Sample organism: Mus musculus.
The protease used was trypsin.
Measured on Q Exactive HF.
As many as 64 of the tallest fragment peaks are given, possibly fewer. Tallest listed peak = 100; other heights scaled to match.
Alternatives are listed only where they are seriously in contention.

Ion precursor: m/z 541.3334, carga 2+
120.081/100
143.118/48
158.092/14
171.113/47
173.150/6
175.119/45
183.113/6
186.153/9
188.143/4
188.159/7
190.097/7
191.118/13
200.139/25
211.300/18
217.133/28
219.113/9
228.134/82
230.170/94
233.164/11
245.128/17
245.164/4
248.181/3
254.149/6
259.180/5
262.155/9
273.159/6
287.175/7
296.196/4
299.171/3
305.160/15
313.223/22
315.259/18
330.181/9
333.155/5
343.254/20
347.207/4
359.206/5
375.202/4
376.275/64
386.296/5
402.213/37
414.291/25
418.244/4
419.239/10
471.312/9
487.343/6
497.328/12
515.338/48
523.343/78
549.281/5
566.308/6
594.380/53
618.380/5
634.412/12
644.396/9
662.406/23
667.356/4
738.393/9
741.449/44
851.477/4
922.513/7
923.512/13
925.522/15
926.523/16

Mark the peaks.
376.275 (y(1) +K(tmt)) | 523.343 (y(2) +F) | 594.380 (y(3) +A) | 741.449 (y(4) +F) | 171.113 (b(2) +IG) | 228.134 (b(3) +G) | 143.118 (a(2)) | 200.139 (a(3)) | 191.118 (FA-CO internal) | 219.113 (FA internal) | 375.202 (GGIF internal) | 120.081 (imm(F)) | 230.170 (tag ion)

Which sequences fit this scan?
IGGIFAFK(tmt) (very strong, 99%)